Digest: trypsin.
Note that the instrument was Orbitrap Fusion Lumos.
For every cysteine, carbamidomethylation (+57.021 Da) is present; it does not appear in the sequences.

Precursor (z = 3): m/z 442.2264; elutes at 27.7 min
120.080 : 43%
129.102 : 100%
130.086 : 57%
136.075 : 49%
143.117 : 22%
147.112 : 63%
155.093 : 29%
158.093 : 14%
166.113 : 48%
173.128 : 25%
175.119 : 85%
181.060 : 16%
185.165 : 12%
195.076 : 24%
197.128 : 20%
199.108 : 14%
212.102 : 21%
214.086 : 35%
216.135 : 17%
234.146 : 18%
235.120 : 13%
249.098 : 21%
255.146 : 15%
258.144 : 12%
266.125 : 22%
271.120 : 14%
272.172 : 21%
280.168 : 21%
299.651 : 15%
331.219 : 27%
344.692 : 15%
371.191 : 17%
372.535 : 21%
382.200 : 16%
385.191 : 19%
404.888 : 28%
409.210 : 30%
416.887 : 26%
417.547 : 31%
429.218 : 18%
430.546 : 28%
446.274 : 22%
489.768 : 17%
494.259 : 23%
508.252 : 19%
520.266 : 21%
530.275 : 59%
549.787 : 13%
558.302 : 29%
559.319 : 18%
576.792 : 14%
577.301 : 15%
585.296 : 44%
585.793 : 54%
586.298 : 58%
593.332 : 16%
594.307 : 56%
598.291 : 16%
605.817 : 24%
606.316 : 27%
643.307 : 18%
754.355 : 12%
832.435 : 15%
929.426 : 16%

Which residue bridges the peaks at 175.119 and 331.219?
Taking the difference yields 156.100, in agreement with arginine (R), residue mass 156.101.

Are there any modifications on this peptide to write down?
Nope.

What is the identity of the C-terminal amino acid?
That is arginine (R).

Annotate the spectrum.
175.119 y1 +R, 331.219 y2 +R, 166.113 y2++, 280.168 y4++ +LD, 344.692 y5++ +E, 409.210 y6++ +E, 530.275 y8++ +IE, 594.307 y9++ +Q, 266.125 b2 +HQ, 508.252 b4 +IE, 158.093 y1-NH3, 429.218 y3-NH3, 929.426 y7-NH3, 585.296 y9-H2O++, 585.793 y9-NH3++, 249.098 b2-NH3, 371.191 int. QIE, 586.298 y9-NH3++ 13C

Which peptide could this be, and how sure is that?
- HQIEEELDRR	confident

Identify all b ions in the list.
b2 and b4.

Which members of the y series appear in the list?
y1, y2, y4, y5, y6, y8 and y9.